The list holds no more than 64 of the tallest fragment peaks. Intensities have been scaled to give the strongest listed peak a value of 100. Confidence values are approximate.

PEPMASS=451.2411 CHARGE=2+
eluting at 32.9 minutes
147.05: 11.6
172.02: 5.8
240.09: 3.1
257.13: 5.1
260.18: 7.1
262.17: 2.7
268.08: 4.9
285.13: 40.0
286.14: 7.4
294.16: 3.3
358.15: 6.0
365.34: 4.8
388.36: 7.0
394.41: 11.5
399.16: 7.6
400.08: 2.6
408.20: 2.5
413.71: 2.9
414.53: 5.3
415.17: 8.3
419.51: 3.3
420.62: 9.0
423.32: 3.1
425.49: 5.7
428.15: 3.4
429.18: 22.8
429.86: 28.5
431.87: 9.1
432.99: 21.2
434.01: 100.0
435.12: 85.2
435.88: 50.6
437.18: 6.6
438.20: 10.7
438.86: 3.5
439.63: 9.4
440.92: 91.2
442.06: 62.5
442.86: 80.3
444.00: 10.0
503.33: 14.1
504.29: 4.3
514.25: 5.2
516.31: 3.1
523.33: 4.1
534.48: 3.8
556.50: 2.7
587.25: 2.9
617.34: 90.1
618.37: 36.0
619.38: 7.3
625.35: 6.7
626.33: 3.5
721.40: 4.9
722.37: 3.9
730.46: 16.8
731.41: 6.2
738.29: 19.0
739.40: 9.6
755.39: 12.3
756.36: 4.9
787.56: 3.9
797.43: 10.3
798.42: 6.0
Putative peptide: NGLNDQIK, probability 99%
PTMs: none | Mass error: +1.3 ppm | Backbone bonds with an ion: 7 of 7 | Precursor neutral mass: 900.468 Da | Stretches of unproven order: none
Labelled peaks: 147.05 -> y1 | 172.02 -> b2 | 257.13 -> a3 | 260.18 -> y2 | 268.08 -> b3-17 | 285.13 -> b3 | 388.36 -> y3 | 394.41 -> y7^2+ | 399.16 -> b4 | 400.08 -> b4 iso1 | 503.33 -> y4 | 504.29 -> y4 iso1 | 514.25 -> b5 | 617.34 -> y5 | 618.37 -> y5 iso1 | 625.35 -> b6-17 | 626.33 -> b6-17 iso1 | 730.46 -> y6 | 731.41 -> y6 iso1 | 738.29 -> b7-17 | 739.40 -> b7-17 iso1 | 755.39 -> b7 | 756.36 -> b7 iso1

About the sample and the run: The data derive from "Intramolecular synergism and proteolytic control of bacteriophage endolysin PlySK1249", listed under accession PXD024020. Organisms in this study: Streptococcus agalactiae FSL S3-026 and Streptococcus dysgalactiae subsp. equisimilis SK1249. Protease used: trypsin. The fragment scans are low resolution (about ±0.5 m/z).